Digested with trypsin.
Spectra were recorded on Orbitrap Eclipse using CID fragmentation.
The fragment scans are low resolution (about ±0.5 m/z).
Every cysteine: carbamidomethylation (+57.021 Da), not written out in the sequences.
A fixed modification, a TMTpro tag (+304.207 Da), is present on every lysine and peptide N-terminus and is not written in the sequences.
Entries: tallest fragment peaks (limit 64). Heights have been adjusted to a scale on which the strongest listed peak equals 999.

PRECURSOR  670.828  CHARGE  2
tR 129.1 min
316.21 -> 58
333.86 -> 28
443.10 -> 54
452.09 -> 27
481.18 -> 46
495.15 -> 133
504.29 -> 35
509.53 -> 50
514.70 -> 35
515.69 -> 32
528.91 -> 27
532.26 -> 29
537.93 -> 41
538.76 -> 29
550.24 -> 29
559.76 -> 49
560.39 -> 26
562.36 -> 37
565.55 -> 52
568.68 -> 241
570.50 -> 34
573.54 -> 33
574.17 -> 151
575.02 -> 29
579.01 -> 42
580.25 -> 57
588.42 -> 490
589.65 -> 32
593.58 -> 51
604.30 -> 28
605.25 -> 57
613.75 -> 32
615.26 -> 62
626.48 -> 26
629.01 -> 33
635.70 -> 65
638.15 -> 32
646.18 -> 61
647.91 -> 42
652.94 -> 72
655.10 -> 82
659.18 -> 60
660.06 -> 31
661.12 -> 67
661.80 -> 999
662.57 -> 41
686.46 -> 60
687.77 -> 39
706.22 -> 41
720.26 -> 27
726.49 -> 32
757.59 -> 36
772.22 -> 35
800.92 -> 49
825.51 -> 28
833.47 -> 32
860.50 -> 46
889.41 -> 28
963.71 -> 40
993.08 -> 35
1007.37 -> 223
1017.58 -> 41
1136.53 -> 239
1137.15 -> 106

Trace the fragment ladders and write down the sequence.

The neutral mass calculated from the precursor m/z 670.828 and charge 2+ is 1339.641 Da.

Reading the b ions from the N-terminus, with a proton (1.007) as the start:
b2 615.26: +614.25 = a gap that may be F + Y, or M(+15.99) + Y, after taking off the terminal +304.21 (this step gives no order)
b3 686.46: +71.20 = A
b5 860.50: +174.04 = a gap consistent with S + S
b6 1007.37: +146.87 = F
b7 1136.53: +129.16 = E
From: last b ion; to: whole peptide (MH+ - H2O); difference: 186.11 = W

Together the steps give [gap 614.25]A[gap 174.04]FEW, with each open stretch written as its mass.

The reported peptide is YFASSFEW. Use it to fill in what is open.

The gap of 614.25 is [TMTpro]-YF, calculated 614.339.
The gap of 174.04 is SS, calculated 174.064.
Its calculated mass is 1339.641 Da, and the precursor gives 1339.641.

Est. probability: 0.98
Peaks accounted for: 481.18 is y3; 655.10 is y5; 615.26 is b2; 686.46 is b3; 860.50 is b5; 1007.37 is b6; 1136.53 is b7; 550.24 is y4-H2O; 661.80 is p-H2O(2+)